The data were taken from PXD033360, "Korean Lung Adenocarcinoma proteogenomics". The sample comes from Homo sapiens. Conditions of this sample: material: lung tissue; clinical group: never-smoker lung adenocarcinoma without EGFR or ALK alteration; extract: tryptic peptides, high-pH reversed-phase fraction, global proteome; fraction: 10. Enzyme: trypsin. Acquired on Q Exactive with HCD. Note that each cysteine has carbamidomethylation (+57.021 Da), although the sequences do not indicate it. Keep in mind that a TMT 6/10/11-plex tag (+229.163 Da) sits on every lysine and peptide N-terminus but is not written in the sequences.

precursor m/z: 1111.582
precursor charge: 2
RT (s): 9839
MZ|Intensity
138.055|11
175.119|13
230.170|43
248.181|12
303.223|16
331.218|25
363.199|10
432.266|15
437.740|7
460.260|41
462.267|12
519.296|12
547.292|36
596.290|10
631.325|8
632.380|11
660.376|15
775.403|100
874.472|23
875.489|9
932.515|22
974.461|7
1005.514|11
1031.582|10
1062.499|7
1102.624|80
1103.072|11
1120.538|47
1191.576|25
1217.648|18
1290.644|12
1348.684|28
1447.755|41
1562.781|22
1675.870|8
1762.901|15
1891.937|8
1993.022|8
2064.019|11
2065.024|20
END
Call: TESIDVMDAVGSNIVVSTR (confidence 0.99)
PTMs: only the fixed ones
Monoisotopic mass: 2221.1463 Da
Explained intensity: 88%
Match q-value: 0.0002
Source protein: NADH-ubiquinone oxidoreductase 75 kDa subunit, mitochondrial (NDUFS1, P28331)
Order not fixed by the main ion series: S12-V15, S17-T18
Fragment assignments:
ion	m/z
y1	175.119
tag ion	230.170
a1	303.223
b1	331.218
y3	363.199
a2	432.266
b2	460.260
y4	462.267
a3	519.296
b3	547.292
a4	632.380
b4	660.376
b5	775.403
b6	874.472
y8	875.489
y9	932.515
b7	1005.514
y10	1031.582
y11	1102.624
prec-NH3++	1103.072
b8	1120.538
b9	1191.576
y12	1217.648
b10	1290.644
y13	1348.684
y14	1447.755
y15	1562.781
y16	1675.870
y17	1762.901
y18	1891.937